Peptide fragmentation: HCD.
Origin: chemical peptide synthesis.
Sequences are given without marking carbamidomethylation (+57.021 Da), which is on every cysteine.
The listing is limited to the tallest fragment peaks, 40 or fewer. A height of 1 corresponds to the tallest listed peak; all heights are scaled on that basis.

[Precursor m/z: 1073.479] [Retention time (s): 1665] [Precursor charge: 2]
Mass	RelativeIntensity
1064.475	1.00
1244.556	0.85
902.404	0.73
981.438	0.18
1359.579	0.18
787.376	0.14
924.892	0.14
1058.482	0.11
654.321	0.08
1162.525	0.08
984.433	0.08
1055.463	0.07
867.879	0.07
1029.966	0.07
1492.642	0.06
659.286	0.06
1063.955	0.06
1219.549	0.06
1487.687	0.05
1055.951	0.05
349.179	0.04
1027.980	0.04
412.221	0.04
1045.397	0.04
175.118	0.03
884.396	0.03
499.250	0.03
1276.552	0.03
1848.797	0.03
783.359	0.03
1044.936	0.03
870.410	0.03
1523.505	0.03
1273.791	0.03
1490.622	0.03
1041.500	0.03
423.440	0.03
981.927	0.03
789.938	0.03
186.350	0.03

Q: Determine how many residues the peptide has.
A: The peptide is 20 residues long.

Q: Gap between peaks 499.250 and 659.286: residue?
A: The peaks are 160.036 apart, matching cysteine (C) with carbamidomethylation with residue mass 160.031.

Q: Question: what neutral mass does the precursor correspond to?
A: Result 2144.943 Da; calc: (m/z − 1.00728) × 2.

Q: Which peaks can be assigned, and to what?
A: 175.118 y1+, 349.179 y3+, 654.321 y6+, 783.359 y7+, 870.410 y8+, 984.433 y10+, 1244.556 y12+, 1359.579 y13+, 1487.687 y14+, 867.879 y16++, 1848.797 y17+, 924.892 y17++, 981.438 y18++, 1029.966 y19++, 412.221 b4+, 499.250 b5+, 659.286 b6+, 787.376 b7+, 902.404 b8+, 1162.525 b10+, 1219.549 b11+, 1276.552 b12+, 1492.642 b14+, 884.396 b8-H2O+, 1064.475 parent-H2O++

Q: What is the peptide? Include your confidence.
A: SPLNSCKDPYGGSEGTFSSR, probability 0.99